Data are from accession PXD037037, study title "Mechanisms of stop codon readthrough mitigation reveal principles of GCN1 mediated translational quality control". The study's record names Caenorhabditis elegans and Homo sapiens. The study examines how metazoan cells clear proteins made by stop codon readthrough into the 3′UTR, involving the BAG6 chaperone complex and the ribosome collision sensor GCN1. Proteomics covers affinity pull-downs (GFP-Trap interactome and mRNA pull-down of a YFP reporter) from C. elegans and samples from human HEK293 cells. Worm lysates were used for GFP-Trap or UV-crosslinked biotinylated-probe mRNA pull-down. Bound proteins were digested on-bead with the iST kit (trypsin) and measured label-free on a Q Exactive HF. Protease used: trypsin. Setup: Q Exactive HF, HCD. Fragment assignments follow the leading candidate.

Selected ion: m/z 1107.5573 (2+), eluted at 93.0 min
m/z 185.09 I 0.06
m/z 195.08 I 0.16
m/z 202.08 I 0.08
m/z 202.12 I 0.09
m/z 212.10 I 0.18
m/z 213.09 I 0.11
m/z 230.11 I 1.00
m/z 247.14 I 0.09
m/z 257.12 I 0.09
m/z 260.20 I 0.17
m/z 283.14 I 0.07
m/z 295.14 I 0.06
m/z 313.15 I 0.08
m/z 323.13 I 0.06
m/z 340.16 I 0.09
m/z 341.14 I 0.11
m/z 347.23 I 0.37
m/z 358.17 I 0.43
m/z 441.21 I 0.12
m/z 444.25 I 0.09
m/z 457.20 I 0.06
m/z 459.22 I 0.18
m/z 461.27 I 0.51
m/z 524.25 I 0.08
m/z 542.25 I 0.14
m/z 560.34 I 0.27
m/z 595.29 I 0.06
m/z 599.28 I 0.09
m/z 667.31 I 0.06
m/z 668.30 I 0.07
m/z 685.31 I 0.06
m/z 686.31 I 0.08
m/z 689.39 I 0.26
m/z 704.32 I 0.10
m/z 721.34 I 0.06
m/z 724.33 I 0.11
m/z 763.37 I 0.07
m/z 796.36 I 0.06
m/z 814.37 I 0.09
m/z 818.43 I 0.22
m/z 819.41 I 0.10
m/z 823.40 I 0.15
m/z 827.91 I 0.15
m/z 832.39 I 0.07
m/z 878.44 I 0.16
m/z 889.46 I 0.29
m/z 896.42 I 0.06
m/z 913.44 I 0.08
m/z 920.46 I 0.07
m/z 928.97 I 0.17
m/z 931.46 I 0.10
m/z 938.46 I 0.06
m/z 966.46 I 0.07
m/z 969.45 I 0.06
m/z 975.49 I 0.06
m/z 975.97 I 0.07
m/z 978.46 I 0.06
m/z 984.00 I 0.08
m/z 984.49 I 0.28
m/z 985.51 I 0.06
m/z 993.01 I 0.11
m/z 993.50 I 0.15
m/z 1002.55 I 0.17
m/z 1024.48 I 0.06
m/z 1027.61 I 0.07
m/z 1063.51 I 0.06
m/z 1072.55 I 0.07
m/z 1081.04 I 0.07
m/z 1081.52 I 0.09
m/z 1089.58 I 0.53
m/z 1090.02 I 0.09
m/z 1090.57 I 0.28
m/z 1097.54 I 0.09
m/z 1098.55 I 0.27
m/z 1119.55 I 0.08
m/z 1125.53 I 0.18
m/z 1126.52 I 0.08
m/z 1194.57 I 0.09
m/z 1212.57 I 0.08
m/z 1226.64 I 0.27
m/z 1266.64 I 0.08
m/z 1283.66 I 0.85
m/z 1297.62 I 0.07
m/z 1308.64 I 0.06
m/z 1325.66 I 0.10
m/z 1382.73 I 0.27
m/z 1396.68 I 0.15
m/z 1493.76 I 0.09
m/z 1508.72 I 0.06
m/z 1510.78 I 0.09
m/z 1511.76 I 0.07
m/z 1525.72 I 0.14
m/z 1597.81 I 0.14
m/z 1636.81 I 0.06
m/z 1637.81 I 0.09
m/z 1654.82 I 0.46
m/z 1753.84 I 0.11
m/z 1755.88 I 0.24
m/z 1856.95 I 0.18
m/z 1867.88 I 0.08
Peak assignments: 202.08 int. NS, 202.12 a2, 212.10 b2-H2O, 213.09 b2-NH3, 230.11 b2, 257.12 int. QQ, 260.20 y2, 340.16 b3-H2O, 341.14 b3-NH3, 347.23 y3, 358.17 b3, 441.21 b4-H2O, 444.25 y4-NH3, 459.22 b4, 461.27 y4, 542.25 b5-H2O, 560.34 y5, 599.28 b6-H2O, 686.31 b7-H2O, 689.39 y6, 704.32 b7, 763.37 b15^2, 814.37 b8-H2O, 818.43 y7, 819.41 y16-NH3^2, 832.39 b8, 878.44 y17^2, 889.46 y8, 913.44 b9-H2O, 920.46 y18-NH3^2, 928.97 y18^2, 931.46 b9, 969.45 b19-NH3^2, 984.00 y19-H2O^2, 984.49 y19-NH3^2, 993.01 y19^2, 993.50 y19^2 isotope, 1002.55 y9, 1072.55 y10-NH3, 1089.58 y10, 1097.54 a11, 1098.55 precursor-H2O^2, 1125.53 b11, 1212.57 b12, 1226.64 y11, 1266.64 y12-NH3, 1283.66 y12, 1325.66 b13, 1382.73 y13, 1396.68 b14, 1493.76 y14-NH3, 1508.72 b15-NH3, 1510.78 y14, 1525.72 b15, 1597.81 y15, 1636.81 y16-H2O, 1637.81 y16-NH3, 1753.84 b17, 1755.88 y17, 1856.95 y18, 1867.88 b18
Peptide: TQQTTGSQVGHSLAEEVNSIK [99%]
Formula: C91H152N28O36
Monoisotopic mass: 2213.0924 Da
Precursor error: +3.5 ppm
Share of listed intensity explained: 76%
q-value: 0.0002
From protein: Major sperm protein (CELE_F53B6.4, Q9XVN1)
Location: 212-232
Taxon: Caenorhabditis elegans